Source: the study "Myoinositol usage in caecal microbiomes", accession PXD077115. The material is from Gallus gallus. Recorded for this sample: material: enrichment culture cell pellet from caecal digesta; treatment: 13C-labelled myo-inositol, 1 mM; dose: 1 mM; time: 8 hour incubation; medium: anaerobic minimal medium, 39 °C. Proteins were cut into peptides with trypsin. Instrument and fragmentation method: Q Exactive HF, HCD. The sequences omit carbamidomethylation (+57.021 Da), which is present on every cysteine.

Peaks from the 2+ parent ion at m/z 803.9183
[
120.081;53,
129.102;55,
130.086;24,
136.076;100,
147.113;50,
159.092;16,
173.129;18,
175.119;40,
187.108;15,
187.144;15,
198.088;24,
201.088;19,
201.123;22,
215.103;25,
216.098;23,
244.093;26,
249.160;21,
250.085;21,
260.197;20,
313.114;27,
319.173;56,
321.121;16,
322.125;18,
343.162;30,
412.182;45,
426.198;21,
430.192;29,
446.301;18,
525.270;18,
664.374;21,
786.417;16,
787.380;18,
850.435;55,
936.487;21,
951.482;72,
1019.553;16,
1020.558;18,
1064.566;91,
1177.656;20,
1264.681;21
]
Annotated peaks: 147.113 y1 +K | 260.197 y2 +I | 446.301 y4 +SV | 664.374 y6 +SM | 850.435 y8 +GE | 951.482 y9 +T | 1064.566 y10 +L | 1177.656 y11 +I | 1264.681 y12 +S | 215.103 b2 +VD | 343.162 b3 +Q | 430.192 b4 +S | 129.102 y1-H2O | 130.086 y1-NH3 | 412.182 b4-H2O | 525.270 b5-H2O | 187.108 a2 | 173.129 int(SI-CO) | 198.088 int(QS-H2O) | 201.123 int(SI) | 216.098 int(QS) | 244.093 int(DQ)
Ranked matches:
1. VDQSILTGESMSVIK, 99%
Formula: C68H119N17O25S | Calculated monoisotopic mass: 1605.8284 Da | Explained intensity: 59% | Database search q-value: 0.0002 | Protein: Sarcoplasmic/endoplasmic reticulum calcium ATPase 3 (ATP2A3, Q9YGL9) | Protein positions: 175-189 | Precursor neutral mass: 1605.822 Da | Order not fixed by the main ion series: V1-D2, G8-E9, S10-M11, S12-V13